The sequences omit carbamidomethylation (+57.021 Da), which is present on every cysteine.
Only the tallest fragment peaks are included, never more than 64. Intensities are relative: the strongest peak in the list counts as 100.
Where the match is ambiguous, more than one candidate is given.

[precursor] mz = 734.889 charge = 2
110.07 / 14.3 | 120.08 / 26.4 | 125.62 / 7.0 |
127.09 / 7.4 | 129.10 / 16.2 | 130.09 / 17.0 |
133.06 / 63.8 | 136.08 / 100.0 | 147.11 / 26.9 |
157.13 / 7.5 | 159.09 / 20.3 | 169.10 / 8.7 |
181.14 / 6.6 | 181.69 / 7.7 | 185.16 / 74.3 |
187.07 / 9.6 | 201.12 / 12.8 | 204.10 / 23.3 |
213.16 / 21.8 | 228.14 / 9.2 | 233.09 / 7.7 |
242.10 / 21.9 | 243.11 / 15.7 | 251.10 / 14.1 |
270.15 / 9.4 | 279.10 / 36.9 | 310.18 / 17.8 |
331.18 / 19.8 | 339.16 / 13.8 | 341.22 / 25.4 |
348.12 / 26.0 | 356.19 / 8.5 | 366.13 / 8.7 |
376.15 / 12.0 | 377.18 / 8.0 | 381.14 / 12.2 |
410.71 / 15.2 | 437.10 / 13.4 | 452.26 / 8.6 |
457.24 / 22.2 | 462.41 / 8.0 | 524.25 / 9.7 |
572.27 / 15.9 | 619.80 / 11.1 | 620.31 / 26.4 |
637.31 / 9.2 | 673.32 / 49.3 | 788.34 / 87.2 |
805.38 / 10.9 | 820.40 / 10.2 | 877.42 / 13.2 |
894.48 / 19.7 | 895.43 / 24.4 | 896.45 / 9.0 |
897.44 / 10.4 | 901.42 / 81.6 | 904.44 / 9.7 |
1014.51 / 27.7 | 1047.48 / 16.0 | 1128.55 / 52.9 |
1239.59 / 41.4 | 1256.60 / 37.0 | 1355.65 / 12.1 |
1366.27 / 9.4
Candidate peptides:
  IVQNLLDTDFYK - high
Calculated monoisotopic mass: 1467.7609 Da
Intensity explained: 56%
Precursor neutral mass: 1467.763 Da
Stretches of unproven order: I1-V2
What each peak is: immonium F at 120.08, y1-H2O at 129.10, y1-NH3 at 130.09, immonium Y at 136.08, y1 at 147.11, a2 at 185.16, b2 at 213.16, internal-VQ at 228.14, internal-QN at 243.11, y2 at 310.18, b3 at 341.22, internal-QNL at 356.19, y3 at 457.24, y4 at 572.27, y10-H2O++ at 619.80, y5 at 673.32, y6 at 788.34, y7 at 901.42, y8 at 1014.51, y9 at 1128.55, y10-NH3 at 1239.59, y10 at 1256.60

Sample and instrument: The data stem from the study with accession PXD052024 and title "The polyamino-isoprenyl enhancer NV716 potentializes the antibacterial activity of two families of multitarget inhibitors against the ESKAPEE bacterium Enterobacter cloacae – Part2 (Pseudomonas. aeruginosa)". Taxon: Pseudomonas aeruginosa BWHPSA046. The sample: strain: PAO1; material: total cell lysate; extract: streptavidin enrichment of desthiobiotin-clicked proteins. For digestion, trypsin was used. Run on Q Exactive Plus. These are deconvoluted peaks, so an ion of higher charge, the precursor included, can appear at its 1+ m/z.